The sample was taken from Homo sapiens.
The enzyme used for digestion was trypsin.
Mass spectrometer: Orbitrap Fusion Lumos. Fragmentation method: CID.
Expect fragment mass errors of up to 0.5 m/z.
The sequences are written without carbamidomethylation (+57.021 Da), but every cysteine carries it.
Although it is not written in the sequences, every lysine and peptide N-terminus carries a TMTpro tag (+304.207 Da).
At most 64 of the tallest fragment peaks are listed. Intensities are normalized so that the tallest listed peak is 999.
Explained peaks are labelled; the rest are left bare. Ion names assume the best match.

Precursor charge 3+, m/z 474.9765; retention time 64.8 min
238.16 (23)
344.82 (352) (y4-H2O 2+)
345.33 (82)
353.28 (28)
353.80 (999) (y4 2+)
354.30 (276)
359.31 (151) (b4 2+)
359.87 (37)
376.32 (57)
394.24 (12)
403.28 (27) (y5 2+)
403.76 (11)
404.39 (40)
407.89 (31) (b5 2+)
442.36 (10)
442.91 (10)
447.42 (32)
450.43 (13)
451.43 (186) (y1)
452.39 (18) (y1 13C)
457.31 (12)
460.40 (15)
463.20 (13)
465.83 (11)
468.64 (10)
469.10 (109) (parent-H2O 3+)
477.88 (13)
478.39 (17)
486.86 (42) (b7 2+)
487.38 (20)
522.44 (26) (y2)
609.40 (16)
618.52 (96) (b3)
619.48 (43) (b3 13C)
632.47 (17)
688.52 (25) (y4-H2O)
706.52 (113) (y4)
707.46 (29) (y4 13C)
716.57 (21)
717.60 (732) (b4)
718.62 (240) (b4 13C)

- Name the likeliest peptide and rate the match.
  ITVVPSAK (confidence 99%)

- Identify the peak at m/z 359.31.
  For m/z 359.31, the assignment is b4 2+: the first 4 residues (ITVV), charge 2+.

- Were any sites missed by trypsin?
  No, none.

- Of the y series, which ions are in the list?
  y1, y2, y4 and y5.